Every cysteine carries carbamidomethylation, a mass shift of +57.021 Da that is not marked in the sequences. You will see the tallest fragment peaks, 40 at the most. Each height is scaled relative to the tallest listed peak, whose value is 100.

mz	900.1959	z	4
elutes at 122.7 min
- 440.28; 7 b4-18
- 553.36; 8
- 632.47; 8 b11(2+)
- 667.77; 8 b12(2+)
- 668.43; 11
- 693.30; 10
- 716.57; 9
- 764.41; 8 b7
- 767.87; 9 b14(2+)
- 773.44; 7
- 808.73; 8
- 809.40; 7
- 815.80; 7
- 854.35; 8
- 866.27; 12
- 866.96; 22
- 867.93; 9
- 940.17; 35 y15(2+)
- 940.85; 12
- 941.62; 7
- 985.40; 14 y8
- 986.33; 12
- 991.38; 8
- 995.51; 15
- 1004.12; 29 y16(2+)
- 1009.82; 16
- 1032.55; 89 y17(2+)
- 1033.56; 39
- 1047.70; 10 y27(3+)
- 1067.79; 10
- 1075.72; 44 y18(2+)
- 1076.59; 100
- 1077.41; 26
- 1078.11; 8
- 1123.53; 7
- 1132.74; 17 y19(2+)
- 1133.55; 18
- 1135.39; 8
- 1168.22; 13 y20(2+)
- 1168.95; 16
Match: ETQVLGK[+8.0142]EELQALSGQFDAIYFHPSTFHCAR[+10.0083] [confident]
Modified residues: a heavy SILAC label on K7 and a heavy SILAC label on R31 | Molecular formula: C148[13C]12H239N37[15N]6O49S | Theoretical neutral mass: 3596.7477 Da | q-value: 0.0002 | Protein: Polyamine deacetylase HDAC10 (HDAC10, Q969S8) | Location: 74-104 | Taxon: Homo sapiens | Order not fixed by the main ion series: E1-V4, L5-K7, E8-Q11, F17-H23, P24-R31

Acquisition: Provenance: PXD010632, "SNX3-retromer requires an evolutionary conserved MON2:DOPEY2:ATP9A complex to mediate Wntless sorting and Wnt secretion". Organism(s): Homo sapiens. The study identifies interaction partners of the retromer-associated sorting nexin SNX3 in human cells to understand how SNX3-retromer sorts the Wnt chaperone Wntless. GFP, GFP-SNX3 and GFP-SNX12 expressing RPE-1 cells were SILAC-labelled, immunoisolated with GFP traps, pooled and analysed together in one multiplexed LC-MS/MS dataset. The sample: strain: RPE-1; material: cell lysate; extract: GFP nanotrap immunoprecipitation; silac channels: GFP (light), GFP-SNX3 (medium), GFP-SNX12 (heavy). Digestion was done with trypsin. Instrument: LTQ Orbitrap Velos; fragmentation: CID. Fragment m/z values are accurate only to about 0.5.